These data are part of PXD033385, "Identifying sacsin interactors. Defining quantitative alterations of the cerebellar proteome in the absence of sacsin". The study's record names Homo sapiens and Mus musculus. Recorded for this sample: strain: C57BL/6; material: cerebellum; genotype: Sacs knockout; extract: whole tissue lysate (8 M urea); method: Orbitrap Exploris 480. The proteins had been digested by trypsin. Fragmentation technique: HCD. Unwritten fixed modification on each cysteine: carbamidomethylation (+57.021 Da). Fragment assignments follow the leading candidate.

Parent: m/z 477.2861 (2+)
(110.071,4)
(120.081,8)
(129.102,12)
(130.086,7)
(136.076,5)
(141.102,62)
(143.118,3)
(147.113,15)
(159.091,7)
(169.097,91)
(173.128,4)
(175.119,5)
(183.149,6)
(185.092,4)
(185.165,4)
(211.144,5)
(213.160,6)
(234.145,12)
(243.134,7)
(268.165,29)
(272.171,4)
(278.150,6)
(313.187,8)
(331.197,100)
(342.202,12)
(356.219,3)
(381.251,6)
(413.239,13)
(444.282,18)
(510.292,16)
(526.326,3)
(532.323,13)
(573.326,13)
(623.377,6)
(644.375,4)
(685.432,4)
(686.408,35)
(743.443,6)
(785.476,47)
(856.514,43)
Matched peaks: 147.113: y1; 234.145: y2; 331.197: y3; 444.282: y4; 573.326: y5; 686.408: y6; 785.476: y7; 856.514: y8; 169.097: b2; 268.165: b3; 381.251: b4; 510.292: b5; 623.377: b6; 129.102: y1-18; 130.086: y1-17; 313.187: y3-18; 141.102: a2; 183.149: internal IP-28; 185.092: internal PS; 185.165: internal VL-28; 211.144: internal IP; 213.160: internal VL; 243.134: internal LE; 342.202: internal VLE; 356.219: internal LEI; 413.239: internal AVLE
Call: PAVLEIPSK (confidence 0.99)
Elemental formula: C44H76N10O13 | Calculated mass: 952.5593 Da | Precursor error: -1.8 ppm | Explained intensity: 88% | Backbone bonds with an ion: 8 of 8 | Precursor neutral mass: 952.558 Da | Cleavage: one end was not made by the enzyme